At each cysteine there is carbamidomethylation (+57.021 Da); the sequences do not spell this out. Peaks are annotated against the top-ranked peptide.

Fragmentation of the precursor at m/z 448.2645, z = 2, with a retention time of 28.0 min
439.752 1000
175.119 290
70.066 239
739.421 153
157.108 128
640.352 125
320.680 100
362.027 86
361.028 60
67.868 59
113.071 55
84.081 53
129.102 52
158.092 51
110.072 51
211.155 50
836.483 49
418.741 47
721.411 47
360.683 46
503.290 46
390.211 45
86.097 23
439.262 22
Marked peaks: 175.119 y(1) +R | 390.211 y(4) +ASG | 503.290 y(5) +L | 640.352 y(6) +H | 320.680 y(6)^2+ | 739.421 y(7) +V | 721.411 b(7) | 157.108 y(1)-H2O | 158.092 y(1)-NH3 | 439.262 precursor-H2O^2+ | 439.752 precursor-NH3^2+ | 86.097 Imm-L/I | 110.072 Imm-H
Suggested sequence: RVHLASGR
How sure: secure
Chemical formula: C37H66N16O10
Calculated mass: 894.5148 Da
Error: -0.4 ppm
Explained intensity: 72%
Protein match: Adenylate kinase (adk, P0A136)
Position in protein: 124-131
Measured neutral mass: 894.514 Da
Stretches of unproven order: A5-G7

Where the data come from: Organism(s): Pseudomonas putida KT2440. Sample details: strain: PaW85 (KT2440 isogenic); material: whole cells; genotype: rluA deletion; medium: M9 glucose + casamino acids; time: mid-log phase. The digestion used trypsin. What were the spectra measured on? LTQ Orbitrap XL.